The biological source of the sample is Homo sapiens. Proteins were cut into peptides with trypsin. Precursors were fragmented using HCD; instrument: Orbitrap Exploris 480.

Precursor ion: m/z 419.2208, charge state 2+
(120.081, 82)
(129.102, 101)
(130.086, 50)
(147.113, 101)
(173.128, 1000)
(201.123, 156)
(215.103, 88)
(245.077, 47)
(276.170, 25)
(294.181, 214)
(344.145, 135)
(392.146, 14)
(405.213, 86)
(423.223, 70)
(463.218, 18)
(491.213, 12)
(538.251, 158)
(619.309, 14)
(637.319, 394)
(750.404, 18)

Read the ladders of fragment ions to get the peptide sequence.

The neutral mass calculated from the precursor m/z 419.2208 and charge 2+ is 836.427 Da.

y series (read from the C-terminus; start 19.018, water plus a proton):
y1 147.113: +128.095 = K
y2 294.181: +147.068 = F
y3 423.223: +129.042 = E
y4 538.251: +115.028 = D
y5 637.319: +99.068 = V
y6 750.404: +113.085 = L/I
Step from the final y ion to the whole peptide (MH+): 87.03 = S

Match: SLVDEFK, calculated mass 836.428 Da. The ladders do not distinguish L from I.

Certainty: 99%
Ion assignments: 173.128 -> a2, 637.319 -> y5, 294.181 -> y2, 538.251 -> y4, 201.123 -> b2, 344.145 -> internal VDE, 129.102 -> y1-H2O, 147.113 -> y1, 215.103 -> internal VD, 405.213 -> y3-H2O, 120.081 -> imm F, 423.223 -> y3, 130.086 -> y1-NH3, 245.077 -> internal DE, 276.170 -> y2-H2O, 750.404 -> y6, 392.146 -> internal DEF, 619.309 -> y5-H2O, 491.213 -> internal VDEF